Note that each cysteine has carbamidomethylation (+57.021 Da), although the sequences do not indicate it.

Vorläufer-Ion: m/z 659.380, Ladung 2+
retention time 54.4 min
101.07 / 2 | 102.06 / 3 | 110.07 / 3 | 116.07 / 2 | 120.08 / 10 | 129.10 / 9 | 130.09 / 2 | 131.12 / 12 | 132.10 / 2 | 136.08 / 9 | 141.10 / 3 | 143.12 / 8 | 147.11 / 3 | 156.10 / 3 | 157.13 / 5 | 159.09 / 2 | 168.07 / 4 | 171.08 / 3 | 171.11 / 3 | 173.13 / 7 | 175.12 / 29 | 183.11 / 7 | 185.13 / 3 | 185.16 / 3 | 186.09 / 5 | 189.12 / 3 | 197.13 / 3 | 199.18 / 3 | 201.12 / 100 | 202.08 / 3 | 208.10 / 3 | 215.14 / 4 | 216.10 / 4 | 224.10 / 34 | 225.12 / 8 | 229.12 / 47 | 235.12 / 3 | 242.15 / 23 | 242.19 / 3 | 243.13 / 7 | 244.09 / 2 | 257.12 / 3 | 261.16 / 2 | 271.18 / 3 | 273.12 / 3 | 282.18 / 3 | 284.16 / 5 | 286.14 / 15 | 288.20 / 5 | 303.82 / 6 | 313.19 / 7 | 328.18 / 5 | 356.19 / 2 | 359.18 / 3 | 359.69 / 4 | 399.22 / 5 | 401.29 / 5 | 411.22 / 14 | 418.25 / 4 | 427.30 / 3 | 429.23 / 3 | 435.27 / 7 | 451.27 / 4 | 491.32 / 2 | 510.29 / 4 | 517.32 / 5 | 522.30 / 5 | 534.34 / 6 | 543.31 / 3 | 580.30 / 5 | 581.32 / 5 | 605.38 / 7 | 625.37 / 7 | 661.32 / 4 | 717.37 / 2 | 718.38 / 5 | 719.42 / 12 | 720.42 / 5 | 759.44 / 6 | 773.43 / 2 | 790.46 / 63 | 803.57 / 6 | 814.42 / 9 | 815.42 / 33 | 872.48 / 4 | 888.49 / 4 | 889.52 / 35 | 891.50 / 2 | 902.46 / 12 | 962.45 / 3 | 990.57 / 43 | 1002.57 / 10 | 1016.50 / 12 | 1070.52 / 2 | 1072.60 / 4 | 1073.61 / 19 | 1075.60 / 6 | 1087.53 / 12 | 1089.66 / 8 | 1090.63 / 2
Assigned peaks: immonium F (120.08), int VA-CO (143.12), int VA (171.11), y1 (175.12), int AN (186.09), a2 (201.12), b2 (229.12), int ANA (257.12), int FL (261.16), y2-NH3 (271.18), y2 (288.20), b3 (328.18), b4-H2O (411.22), y3-NH3 (418.25), b4 (429.23), y3 (435.27), b5-H2O (510.29), y4-NH3 (517.32), y4 (534.34), y5 (605.38), y6 (719.42), y7-NH3 (773.43), y7 (790.46), y8 (889.52), y9 (990.57), y10-NH3 (1072.60)
First choice: DIVTVANAVFLR, probability 99%
Theoretical neutral mass: 1316.7452 Da
Cleavages seen: 10 of 11
Organism: Mus musculus
Precursor neutral mass: 1316.745 Da
Stretches of unproven order: D1-I2

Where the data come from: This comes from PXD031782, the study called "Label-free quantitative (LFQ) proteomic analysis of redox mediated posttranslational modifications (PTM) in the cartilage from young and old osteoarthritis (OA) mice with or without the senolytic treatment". The biological source of the sample is Mus musculus. The sample was digested using trypsin. Note that the instrument was Q Exactive HF.